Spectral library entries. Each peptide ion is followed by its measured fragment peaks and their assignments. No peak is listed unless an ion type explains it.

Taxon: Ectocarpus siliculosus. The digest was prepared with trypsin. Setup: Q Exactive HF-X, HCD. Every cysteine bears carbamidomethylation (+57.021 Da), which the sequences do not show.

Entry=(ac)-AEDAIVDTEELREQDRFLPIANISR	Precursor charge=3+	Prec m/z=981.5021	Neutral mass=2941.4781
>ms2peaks
peak 262.151 / 17 y2
peak 358.125 / 49 b3
peak 429.161 / 68 b4
peak 471.266 / 17 y4-18
peak 542.246 / 28 b5
peak 593.857 / 71 y10^2+
peak 641.313 / 11 b6
peak 715.403 / 22 y12^2+
peak 770.448 / 15 y7
peak 862.467 / 100 y22^3+
peak 900.800 / 12 y23^3+
peak 956.938 / 12 b16^2+
peak 975.498 / 52 prec-18^3+
peak 1030.600 / 12 y9
peak 1085.552 / 18 y18-17^2+
peak 1142.576 / 20 y19-18^2+
peak 1143.084 / 32 y19-17^2+
peak 1192.619 / 55 y20-17^2+
peak 1201.115 / 15 y20^2+
peak 1227.599 / 13 b21^2+
peak 1249.139 / 13 y21-17^2+
peak 1284.658 / 19 b22^2+
peak 1342.170 / 10 y23-17^2+
peak 1375.663 / 12 b24-18^2+
peak 1384.694 / 18 b24^2+
peak 1513.684 / 9 b13
peak 1756.791 / 26 b15
P(correct): 0.99

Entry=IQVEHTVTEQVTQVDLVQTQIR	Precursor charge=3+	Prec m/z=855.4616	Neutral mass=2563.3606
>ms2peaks
peak 183.113 / 5 int TV-18
peak 200.140 / 7 int QV-28
peak 201.124 / 8 int TV
peak 212.103 / 5 int TQ-18
peak 228.135 / 7 int QV
peak 230.114 / 26 int TQ
peak 242.150 / 19 b2
peak 288.204 / 9 y2
peak 311.171 / 7 int QVT-18
peak 329.182 / 10 int QVT
peak 343.162 / 5 int QVD
peak 359.156 / 7 int TEQ
peak 416.263 / 10 y3
peak 444.209 / 8 int TQVD
peak 510.263 / 6 b9-18^2+
peak 517.311 / 22 y4
peak 519.267 / 10 b9^2+
peak 583.298 / 31 b10^2+
peak 607.323 / 5 b5
peak 628.347 / 5 y5-17
peak 632.832 / 14 b11^2+
peak 645.370 / 53 y5
peak 674.355 / 10 b12-18^2+
peak 683.357 / 13 b12^2+
peak 708.373 / 8 b6
peak 744.438 / 48 y6
peak 747.385 / 7 b13^2+
peak 789.427 / 11 b7-18
peak 796.914 / 5 b14^2+
peak 797.421 / 7 b14^2+ isotope
peak 807.442 / 19 b7
peak 857.522 / 29 y7
peak 890.471 / 5 b8-18
peak 891.455 / 5 b8-17
peak 908.486 / 13 b8
peak 955.521 / 5 y8-17
peak 972.549 / 100 y8
peak 1019.511 / 11 b9-18
peak 1037.529 / 20 b9
peak 1071.620 / 48 y9
peak 1147.570 / 5 b10-18
peak 1165.587 / 37 b10
peak 1182.661 / 6 y10-17
peak 1199.676 / 24 y10
peak 1247.625 / 5 b11-17
peak 1264.653 / 26 b11
peak 1300.727 / 27 y11
peak 1347.691 / 8 b12-18
peak 1365.712 / 6 b12
P(correct): 0.99

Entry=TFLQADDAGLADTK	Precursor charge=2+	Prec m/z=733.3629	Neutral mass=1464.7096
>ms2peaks
peak 101.072 / 18 Imm-Q
peak 120.081 / 17 Imm-F
peak 129.103 / 22 y1-18
peak 130.087 / 6 y1-17
peak 143.117 / 3 int GL-28
peak 147.113 / 12 y1
peak 171.113 / 5 int GL
peak 200.104 / 4 int QA
peak 221.129 / 100 a2
peak 242.150 / 24 int LQ
peak 248.161 / 19 y2
peak 249.124 / 84 b2
peak 313.186 / 4 int LQA
peak 357.178 / 9 int DAGL
peak 362.209 / 12 b3
peak 363.185 / 9 y3
peak 401.204 / 17 int LADT
peak 428.212 / 5 int LQAD
peak 434.226 / 15 y4
peak 543.755 / 7 y11-18^2+
peak 547.311 / 4 y5
peak 604.333 / 14 y6
peak 675.367 / 15 y7
peak 790.391 / 11 y8
peak 905.421 / 17 y9
peak 919.427 / 9 b9
peak 976.461 / 41 y10
peak 1086.510 / 5 b11-17
peak 1087.492 / 16 y11-17
peak 1104.519 / 14 y11
peak 1217.604 / 12 y12
P(correct): 0.99